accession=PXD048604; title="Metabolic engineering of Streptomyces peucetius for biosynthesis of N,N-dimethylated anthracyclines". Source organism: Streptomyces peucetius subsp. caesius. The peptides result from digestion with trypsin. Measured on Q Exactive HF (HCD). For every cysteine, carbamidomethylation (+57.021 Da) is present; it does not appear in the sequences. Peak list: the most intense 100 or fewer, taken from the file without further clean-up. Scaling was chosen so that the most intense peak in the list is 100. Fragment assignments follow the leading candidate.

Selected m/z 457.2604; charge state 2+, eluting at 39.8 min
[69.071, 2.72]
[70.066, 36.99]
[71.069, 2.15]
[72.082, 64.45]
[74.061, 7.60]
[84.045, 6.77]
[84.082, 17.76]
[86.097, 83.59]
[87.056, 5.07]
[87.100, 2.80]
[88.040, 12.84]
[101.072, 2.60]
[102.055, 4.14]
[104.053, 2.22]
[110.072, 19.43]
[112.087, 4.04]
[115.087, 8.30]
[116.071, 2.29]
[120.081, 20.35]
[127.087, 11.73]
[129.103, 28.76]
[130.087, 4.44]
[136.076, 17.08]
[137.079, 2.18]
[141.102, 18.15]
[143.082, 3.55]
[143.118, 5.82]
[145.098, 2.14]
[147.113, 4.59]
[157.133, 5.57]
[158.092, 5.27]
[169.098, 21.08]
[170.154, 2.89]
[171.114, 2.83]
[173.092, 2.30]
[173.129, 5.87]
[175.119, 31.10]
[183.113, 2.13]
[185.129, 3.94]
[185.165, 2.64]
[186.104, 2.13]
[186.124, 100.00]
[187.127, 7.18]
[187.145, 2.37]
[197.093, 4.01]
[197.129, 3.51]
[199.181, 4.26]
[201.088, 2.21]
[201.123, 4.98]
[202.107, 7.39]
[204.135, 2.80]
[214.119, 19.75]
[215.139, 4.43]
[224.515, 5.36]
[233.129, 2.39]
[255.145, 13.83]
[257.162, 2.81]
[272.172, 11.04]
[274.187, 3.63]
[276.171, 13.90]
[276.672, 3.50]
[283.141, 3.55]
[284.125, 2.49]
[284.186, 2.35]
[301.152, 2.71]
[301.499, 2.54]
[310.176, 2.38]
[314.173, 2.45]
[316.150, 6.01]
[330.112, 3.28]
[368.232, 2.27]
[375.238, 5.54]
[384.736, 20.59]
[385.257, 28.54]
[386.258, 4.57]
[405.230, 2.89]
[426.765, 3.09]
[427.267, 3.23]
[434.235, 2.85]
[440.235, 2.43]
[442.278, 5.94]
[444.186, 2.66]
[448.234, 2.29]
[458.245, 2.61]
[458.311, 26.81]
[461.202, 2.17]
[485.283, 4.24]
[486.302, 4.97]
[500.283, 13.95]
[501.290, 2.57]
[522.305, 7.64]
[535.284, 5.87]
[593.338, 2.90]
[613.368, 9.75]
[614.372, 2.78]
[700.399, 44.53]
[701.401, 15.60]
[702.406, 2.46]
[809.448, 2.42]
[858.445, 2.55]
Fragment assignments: 175.119 [y1 +R], 272.172 [y2 +P], 385.257 [y3 +L], 500.283 [y4 +D], 613.368 [y5 +L], 700.399 [y6 +S], 214.119 [b2 +NV], 301.152 [b3 +S], 158.092 [y1-17], 255.145 [y2-17], 368.232 [y3-17], 197.093 [b2-17], 283.141 [b3-18], 284.125 [b3-17], 87.056 [a1], 186.124 [a2], 173.129 [internal SL-28], 183.113 [internal SL-18], 201.123 [internal SL], 316.150 [internal SLD], 70.066 [Imm-P], 72.082 [Imm-V], 86.097 [Imm-L/I], 88.040 [Imm-D], 112.087 [Imm-R-17], 71.069 [Imm-P 13C], 87.100 [Imm-L/I 13C], 187.127 [a2 13C], 386.258 [y3 13C], 501.290 [y4 13C], 614.372 [y5 13C], 701.401 [y6 13C], 702.406 [y6 13C2]
Peptide: NVSLDLPR
Assignment confidence: 0.99
Modified residues: none; Precursor mass error: +3.7 ppm; Neutral mass: 912.506 Da; Order not fixed by the main ion series: N1-V2